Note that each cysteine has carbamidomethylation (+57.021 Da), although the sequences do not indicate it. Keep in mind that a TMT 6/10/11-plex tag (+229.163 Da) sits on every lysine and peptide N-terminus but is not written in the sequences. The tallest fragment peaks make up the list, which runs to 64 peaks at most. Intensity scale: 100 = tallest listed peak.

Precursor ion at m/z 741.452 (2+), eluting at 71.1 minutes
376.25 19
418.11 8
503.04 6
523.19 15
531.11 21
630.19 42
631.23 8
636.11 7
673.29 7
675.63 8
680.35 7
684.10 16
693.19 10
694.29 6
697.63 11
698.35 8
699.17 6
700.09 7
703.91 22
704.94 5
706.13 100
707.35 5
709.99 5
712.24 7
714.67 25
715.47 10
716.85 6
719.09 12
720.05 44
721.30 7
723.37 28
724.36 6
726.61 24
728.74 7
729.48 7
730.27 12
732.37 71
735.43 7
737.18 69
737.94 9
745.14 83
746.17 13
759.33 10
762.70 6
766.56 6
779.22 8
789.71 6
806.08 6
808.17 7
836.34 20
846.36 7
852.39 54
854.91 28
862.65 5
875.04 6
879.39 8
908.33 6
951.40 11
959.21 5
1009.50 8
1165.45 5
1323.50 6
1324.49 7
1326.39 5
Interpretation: STLVN(deam)TLFK
Confidence: 99%
Formula: C63[13C]8H118N12[15N]2O19; Matched intensity: 43%; Cleavages seen: 8 of 8; Protein's organism: Mus musculus; Observed mass: 1480.889 Da; Stretches of unproven order: none
Fragment ions: 376.25 (y_1), 418.11 (b_2), 503.04 (a_3), 523.19 (y_2), 531.11 (b_3), 630.19 (b_4), 631.23 (b_4 M+1), 636.11 (y_3), 732.37 (precursor-H2O^2), 737.18 (y_4), 745.14 (b_5), 746.17 (b_5 M+1), 846.36 (b_6), 852.39 (y_5), 951.40 (y_6), 959.21 (b_7), 1165.45 (y_8)

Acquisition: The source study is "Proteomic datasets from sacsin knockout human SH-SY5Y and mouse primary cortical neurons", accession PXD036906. This sample is of Mus musculus origin. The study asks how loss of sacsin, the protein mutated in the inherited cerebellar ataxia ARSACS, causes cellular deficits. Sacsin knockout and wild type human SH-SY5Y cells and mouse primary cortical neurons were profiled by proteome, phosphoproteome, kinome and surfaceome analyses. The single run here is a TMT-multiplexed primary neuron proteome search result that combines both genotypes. Protease used: trypsin. Tandem mass spectra were obtained by CID. Low-resolution MS/MS; allow 0.5 m/z on fragment masses.